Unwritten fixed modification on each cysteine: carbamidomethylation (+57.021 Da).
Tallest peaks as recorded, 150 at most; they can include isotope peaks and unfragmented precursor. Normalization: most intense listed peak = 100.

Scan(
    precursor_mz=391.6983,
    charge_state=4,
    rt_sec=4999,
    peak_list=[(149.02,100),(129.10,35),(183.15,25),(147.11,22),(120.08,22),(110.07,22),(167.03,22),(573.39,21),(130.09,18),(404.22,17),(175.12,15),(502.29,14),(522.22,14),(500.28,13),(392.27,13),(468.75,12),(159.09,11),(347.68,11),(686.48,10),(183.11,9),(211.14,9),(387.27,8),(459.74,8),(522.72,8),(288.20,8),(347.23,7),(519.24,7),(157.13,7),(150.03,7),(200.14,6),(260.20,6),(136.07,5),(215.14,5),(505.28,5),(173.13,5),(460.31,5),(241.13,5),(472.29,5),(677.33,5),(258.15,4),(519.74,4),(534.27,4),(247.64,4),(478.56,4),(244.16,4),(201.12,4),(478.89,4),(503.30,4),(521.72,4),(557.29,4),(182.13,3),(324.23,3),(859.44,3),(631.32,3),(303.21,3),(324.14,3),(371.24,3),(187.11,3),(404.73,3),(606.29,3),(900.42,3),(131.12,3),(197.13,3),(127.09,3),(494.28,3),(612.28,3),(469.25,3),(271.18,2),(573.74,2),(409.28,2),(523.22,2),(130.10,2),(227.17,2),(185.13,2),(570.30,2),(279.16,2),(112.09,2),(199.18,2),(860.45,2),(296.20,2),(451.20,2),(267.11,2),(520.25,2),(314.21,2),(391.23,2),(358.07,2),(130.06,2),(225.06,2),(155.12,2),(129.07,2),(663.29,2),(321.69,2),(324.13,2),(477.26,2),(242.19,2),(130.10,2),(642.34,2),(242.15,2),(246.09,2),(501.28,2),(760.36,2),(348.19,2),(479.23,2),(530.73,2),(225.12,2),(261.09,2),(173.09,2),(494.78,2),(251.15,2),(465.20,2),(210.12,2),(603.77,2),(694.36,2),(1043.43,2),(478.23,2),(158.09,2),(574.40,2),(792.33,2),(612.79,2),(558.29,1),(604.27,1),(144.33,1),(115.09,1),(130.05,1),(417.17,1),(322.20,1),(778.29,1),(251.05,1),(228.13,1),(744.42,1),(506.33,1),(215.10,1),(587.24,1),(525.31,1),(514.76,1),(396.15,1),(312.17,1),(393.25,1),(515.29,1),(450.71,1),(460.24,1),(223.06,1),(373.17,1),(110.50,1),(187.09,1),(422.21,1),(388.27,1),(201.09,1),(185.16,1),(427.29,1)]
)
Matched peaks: 110.07 is imm. H, 129.10 is y1-H2O, 130.09 is y1-NH3, 147.11 is y1, 159.09 is imm. W, 225.12 is b2-NH3, 242.15 is b2, 242.19 is y2-H2O, 260.20 is y2, 450.71 is y8++, 505.28 is y5, 519.24 is y9++, 519.74 is y9++ 13C, 520.25 is y9++ 13C2, 603.77 is y10-NH3++, 604.27 is y10-NH3++ 13C, 612.28 is y10++, 612.79 is y10++ 13C, 642.34 is y6, 900.42 is y8
Shortlist:
* IQVWHEEHGGMLK | near certain
Modified residues: none
Precursor mass error: -1.5 ppm
Matched intensity: 19%
Bonds covered: 8 of 12
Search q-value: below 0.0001
From protein: Ezrin b (EZR, A0A671VIE1)
Protein positions: 245-257
Organism: Sparus aurata
Observed mass: 1562.764 Da
Order not fixed by the main ion series: I1-Q2, G9-M11
Probably co-isolated: TRLEMEIAEYRR, charge 4, m/z 392.46; its peaks: 175.12 is y1, 258.15 is b2, 371.24 is b3, 500.28 is b4, 631.32 is b5, 694.36 is y5, 760.36 is b6

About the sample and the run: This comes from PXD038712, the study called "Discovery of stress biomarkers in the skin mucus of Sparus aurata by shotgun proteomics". The sample comes from Sparus aurata. Proteins were cut into peptides with trypsin. Run on Q Exactive.